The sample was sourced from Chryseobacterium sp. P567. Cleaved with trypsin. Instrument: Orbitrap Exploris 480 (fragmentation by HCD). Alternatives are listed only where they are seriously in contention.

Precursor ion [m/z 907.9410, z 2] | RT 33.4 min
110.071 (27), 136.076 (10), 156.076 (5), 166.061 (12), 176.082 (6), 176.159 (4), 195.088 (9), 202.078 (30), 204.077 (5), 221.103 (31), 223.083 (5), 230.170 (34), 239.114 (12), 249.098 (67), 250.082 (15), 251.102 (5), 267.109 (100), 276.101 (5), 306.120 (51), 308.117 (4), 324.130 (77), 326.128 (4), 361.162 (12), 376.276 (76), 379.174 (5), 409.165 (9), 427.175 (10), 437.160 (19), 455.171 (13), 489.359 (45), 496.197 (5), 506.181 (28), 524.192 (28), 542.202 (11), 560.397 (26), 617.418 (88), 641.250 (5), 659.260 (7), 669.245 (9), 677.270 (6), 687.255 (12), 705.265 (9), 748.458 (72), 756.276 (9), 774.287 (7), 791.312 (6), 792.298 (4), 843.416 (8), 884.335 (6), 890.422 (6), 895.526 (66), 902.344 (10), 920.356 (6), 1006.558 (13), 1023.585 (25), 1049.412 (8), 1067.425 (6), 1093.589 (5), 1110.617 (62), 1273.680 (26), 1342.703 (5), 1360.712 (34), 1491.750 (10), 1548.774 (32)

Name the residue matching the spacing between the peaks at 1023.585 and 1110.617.
Subtraction gives 87.032, which matches the residue mass of serine (S) (87.032).

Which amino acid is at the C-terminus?
Lysine, symbol K.

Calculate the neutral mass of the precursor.
Take the m/z, subtract 1.00728, multiply what remains by 2, and you get 1813.867 Da.

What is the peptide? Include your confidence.
1) EHGMSYSQFMGALK(+229.16), 99%

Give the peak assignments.
imm H: 110.071
imm Y: 136.076
int HG: 195.088
cleaved tag: 230.170
a2: 239.114
b2-18: 249.098
int SY: 251.102
b2: 267.109
int GMS: 276.101
b3-18: 306.120
b3: 324.130
int HGM: 326.128
y1: 376.276
a4: 427.175
b4-18: 437.160
b4: 455.171
y2: 489.359
b5-18: 524.192
b5: 542.202
y3: 560.397
y4: 617.418
a6: 677.270
b6-18: 687.255
b6: 705.265
y5: 748.458
b7-18: 774.287
b7: 792.298
y13^2: 843.416
y6: 895.526
b8-18: 902.344
b8: 920.356
y7-17: 1006.558
y7: 1023.585
b9-18: 1049.412
b9: 1067.425
y8-17: 1093.589
y8: 1110.617
y9: 1273.680
y10-18: 1342.703
y10: 1360.712
y11: 1491.750
y12: 1548.774

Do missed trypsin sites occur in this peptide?
No, none.

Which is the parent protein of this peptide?
Large ribosomal subunit protein bL20 (rplT, A0A1Z3W0L1, Chryseobacterium indologenes), residues 71 to 84; the same sequence is also encoded elsewhere (other genes: 1).

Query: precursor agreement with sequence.
m/z (calc) = 907.9420; error = -1.1 ppm.

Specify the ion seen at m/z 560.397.
m/z 560.397 is labelled y3, which refers to the last 3 residues (ALK), charge 1+.